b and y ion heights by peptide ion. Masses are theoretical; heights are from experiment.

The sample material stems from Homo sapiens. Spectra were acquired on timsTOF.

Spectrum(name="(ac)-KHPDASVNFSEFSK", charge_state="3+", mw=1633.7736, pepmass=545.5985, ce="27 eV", data=[(308.172, 50, "b2"), (339.664, 35, "b6++"), (372.682, 20, "y6++"), (381.213, 72, "y3"), (389.198, 52, "b7++"), (429.703, 66, "y7++"), (446.220, 86, "b8++"), (479.237, 81, "y8++"), (510.256, 47, "y4"), (520.251, 69, "b4"), (522.753, 69, "y9++"), (563.270, 66, "b10++"), (597.288, 76, "y5"), (664.312, 52, "y12++"), (678.321, 53, "b6"), (732.841, 64, "y13++"), (744.356, 34, "y6"), (777.389, 35, "b7"), (858.399, 34, "y7"), (891.432, 58, "b8"), (957.468, 100, "y8"), (1044.500, 50, "y9")])

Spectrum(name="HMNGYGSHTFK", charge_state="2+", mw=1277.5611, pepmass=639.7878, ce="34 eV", data=[(269.107, 50, "b2"), (294.181, 67, "y2"), (383.150, 59, "b3"), (395.229, 37, "y3"), (619.320, 46, "y5"), (660.256, 58, "b6"), (676.341, 100, "y6"), (747.288, 24, "b7"), (839.405, 33, "y7"), (884.347, 48, "b8"), (985.394, 49, "b9"), (1010.469, 31, "y9"), (1141.510, 27, "y10")])

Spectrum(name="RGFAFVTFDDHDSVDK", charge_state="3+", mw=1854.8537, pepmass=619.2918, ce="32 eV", data=[(262.140, 13, "y2"), (350.667, 10, "y6++"), (361.198, 23, "b3"), (390.214, 43, "b7++"), (408.180, 12, "y7++"), (432.235, 31, "b4"), (448.240, 8, "y4"), (465.694, 10, "y8++"), (539.228, 34, "y9++"), (563.267, 14, "y5"), (579.304, 100, "b5"), (589.752, 11, "y10++"), (639.286, 15, "y11++"), (647.304, 19, "b11++"), (678.372, 47, "b6"), (700.326, 20, "y6"), (704.818, 28, "b12++"), (748.334, 38, "b13++"), (748.339, 29, "y13++"), (779.420, 17, "b7"), (797.868, 17, "b14++"), (815.353, 6, "y7"), (855.381, 21, "b15++"), (926.488, 9, "b8"), (930.380, 54, "y8"), (1041.515, 16, "b9"), (1077.448, 8, "y9"), (1156.542, 18, "b10"), (1178.496, 8, "y10"), (1277.564, 8, "y11"), (1293.601, 9, "b11")])

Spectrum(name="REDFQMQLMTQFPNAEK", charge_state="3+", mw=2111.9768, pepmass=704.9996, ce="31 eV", data=[(276.155, 17, "y2"), (286.151, 19, "b2"), (338.656, 37, "b5++"), (347.193, 13, "y3"), (401.178, 30, "b3"), (404.176, 38, "b6++"), (461.235, 26, "y4"), (468.206, 30, "b7++"), (524.748, 48, "b8++"), (533.255, 28, "y9++"), (548.246, 26, "b4"), (558.288, 55, "y5"), (589.797, 40, "y10++"), (590.268, 34, "b9++"), (640.792, 29, "b10++"), (653.827, 28, "y11++"), (676.305, 100, "b5"), (704.821, 19, "b11++"), (705.357, 32, "y6"), (778.355, 28, "b12++"), (807.345, 35, "b6"), (826.882, 15, "b13++"), (833.415, 15, "y7"), (919.422, 31, "b15++"), (934.463, 10, "y8"), (935.404, 36, "b7"), (983.943, 32, "b16++"), (1048.488, 21, "b8"), (1065.503, 36, "y9"), (1178.587, 12, "y10"), (1179.529, 19, "b9"), (1280.576, 21, "b10"), (1306.646, 13, "y11")])

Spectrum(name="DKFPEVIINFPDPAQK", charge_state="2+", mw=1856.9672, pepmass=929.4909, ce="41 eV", data=[(244.129, 50, "b2"), (275.171, 53, "y2"), (391.198, 95, "b3"), (443.261, 100, "y4"), (488.250, 36, "b4"), (558.288, 33, "y5"), (617.293, 83, "b5"), (655.341, 30, "y6"), (716.361, 45, "b6"), (802.409, 37, "y7"), (829.445, 52, "b7"), (916.452, 61, "y8"), (942.529, 33, "b8"), (1029.536, 33, "y9"), (1056.572, 24, "b9"), (1142.620, 23, "y10"), (1203.641, 18, "b10"), (1241.689, 55, "y11"), (1300.694, 76, "b11"), (1370.731, 43, "y12"), (1415.721, 15, "b12"), (1467.784, 57, "y13"), (1614.853, 17, "y14")])

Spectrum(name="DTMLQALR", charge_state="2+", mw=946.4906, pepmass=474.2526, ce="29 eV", data=[(288.203, 18, "y2"), (348.122, 8, "b3"), (359.240, 16, "y3"), (461.206, 10, "b4"), (487.299, 54, "y4"), (589.265, 6, "b5"), (600.383, 100, "y5"), (731.423, 44, "y6"), (832.471, 6, "y7")])

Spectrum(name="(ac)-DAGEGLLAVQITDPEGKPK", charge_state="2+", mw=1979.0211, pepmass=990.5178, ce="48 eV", data=[(244.166, 92, "y2"), (286.103, 81, "b3"), (415.146, 36, "b4"), (429.282, 78, "y4"), (472.167, 56, "b5"), (585.251, 72, "b6"), (655.377, 68, "y6"), (698.336, 100, "b7"), (769.373, 72, "b8"), (770.404, 81, "y7"), (868.441, 40, "b9"), (871.452, 81, "y8"), (984.536, 30, "y9"), (1109.584, 26, "b11"), (1112.595, 96, "y10"), (1210.631, 34, "b12"), (1211.663, 36, "y11"), (1282.700, 92, "y12"), (1395.784, 98, "y13")])